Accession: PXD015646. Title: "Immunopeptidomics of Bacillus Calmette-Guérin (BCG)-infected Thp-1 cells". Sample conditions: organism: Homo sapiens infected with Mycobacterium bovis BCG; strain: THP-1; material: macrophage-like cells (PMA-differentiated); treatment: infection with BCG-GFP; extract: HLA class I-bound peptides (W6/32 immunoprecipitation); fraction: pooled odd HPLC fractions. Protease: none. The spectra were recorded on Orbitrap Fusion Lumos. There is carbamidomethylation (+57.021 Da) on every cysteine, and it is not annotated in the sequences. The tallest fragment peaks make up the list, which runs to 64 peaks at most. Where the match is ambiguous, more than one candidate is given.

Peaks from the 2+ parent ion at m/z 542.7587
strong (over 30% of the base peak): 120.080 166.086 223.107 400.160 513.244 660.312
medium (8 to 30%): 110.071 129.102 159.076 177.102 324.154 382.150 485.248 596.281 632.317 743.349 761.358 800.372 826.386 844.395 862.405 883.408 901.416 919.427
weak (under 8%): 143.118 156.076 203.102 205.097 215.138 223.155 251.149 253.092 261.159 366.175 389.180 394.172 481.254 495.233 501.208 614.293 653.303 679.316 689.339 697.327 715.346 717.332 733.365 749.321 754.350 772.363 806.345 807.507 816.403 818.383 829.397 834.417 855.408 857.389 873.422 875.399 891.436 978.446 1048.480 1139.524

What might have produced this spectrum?
FDHIFTTGF (high)

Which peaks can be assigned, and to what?
110.07 -> immonium H; 120.08 -> immonium F; 159.08 -> internal TG; 166.09 -> y1; 203.10 -> internal TT; 205.10 -> y2-H2O; 223.11 -> y2; 223.16 -> internal HI-CO; 251.15 -> internal HI; 253.09 -> internal DH; 261.16 -> internal IF; 324.15 -> y3; 366.18 -> internal DHI; 382.15 -> b3-H2O; 400.16 -> b3; 485.25 -> a4; 495.23 -> b4-H2O; 513.24 -> b4; 632.32 -> a5; 660.31 -> b5; 733.37 -> a6; 743.35 -> b6-H2O; 761.36 -> b6; 834.42 -> a7; 844.40 -> b7-H2O; 862.41 -> b7; 891.44 -> a8; 901.42 -> b8-H2O; 919.43 -> b8

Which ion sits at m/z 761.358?
For m/z 761.358, the assignment is b6: the first 6 residues (FDHIFT), charge 1+.